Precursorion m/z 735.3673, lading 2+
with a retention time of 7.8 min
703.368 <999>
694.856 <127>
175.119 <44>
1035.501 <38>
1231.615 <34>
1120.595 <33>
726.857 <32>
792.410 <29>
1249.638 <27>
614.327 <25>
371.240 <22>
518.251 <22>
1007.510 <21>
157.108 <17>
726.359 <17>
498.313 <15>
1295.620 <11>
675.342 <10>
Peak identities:
mz,ion
157.108,y1-H2O
175.119,y1
371.240,y3-CH4SO
518.251,b9^2
614.327,y5-CH4SO
703.368,prec-CH4SO^2
726.359,prec-H2O^2
726.857,prec-NH3^2
792.410,b7
1035.501,b9
1231.615,b11-CH4SO
1295.620,b11
Peptide: RGVNVHENEIM[Oxidation]R 90%
PTMs: oxidation on M11 | Elemental formula: C59H100N22O20S | Explained intensity: 85% | Source protein: Coronin (SMACR_02227, A0A8S8ZN49) | Taxon: Sordaria macrospora | Measured neutral mass: 1468.720 Da | Stretches of unproven order: R1-E7, N8-E9, I10-M11

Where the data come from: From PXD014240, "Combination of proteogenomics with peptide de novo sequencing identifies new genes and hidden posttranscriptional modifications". Taxon: Sordaria macrospora. The sample: strain: R19027 (wild type); genotype: wild type; genome: PRJNA391581; material: mycelium; time: 7 days; medium: BMM liquid medium; method: trypsin digestion, pH 8. Protein cleavage by trypsin.